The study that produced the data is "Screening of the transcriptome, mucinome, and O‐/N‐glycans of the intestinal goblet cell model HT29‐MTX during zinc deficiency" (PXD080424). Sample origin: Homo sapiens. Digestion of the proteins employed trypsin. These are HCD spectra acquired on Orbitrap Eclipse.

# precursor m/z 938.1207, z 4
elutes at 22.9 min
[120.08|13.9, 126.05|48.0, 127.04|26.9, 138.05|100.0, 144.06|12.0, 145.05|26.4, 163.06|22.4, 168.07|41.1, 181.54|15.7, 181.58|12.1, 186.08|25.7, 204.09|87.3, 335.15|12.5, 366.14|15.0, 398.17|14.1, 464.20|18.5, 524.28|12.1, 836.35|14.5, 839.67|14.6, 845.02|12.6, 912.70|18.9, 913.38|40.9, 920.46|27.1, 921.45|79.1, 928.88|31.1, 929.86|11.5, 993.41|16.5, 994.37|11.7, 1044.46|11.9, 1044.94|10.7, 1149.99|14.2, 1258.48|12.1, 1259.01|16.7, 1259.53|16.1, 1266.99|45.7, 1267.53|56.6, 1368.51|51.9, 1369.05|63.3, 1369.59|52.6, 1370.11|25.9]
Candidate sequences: {"FAN[Glycan:HexNAc2Hex5]NTEGQC[Carbamidomethyl]GTC[Carbamidomethyl]TNDRKDEC[Carbamidomethyl]R": 0.90}
Monoisotopic mass: 3748.4405 Da; Intensity explained: 36%; Cleavages seen: 5 of 20; Organism: Homo sapiens; Order not fixed by the main ion series: F1-T5, G7-Q8, C9-D18, C20-R21
Peak labels: 120.08 (F immonium); 138.05 (HexNAc fragment oxonium); 144.06 (HexNAc fragment oxonium); 168.07 (HexNAc-2H2O oxonium); 186.08 (HexNAc-H2O oxonium); 204.09 (HexNAc oxonium); 335.15 (y2); 366.14 (HexHexNAc oxonium); 464.20 (y3); 836.35 (y13++); 845.02 (Y0+++); 912.70 (Y1+++); 928.88 (y15++); 993.41 (y16++)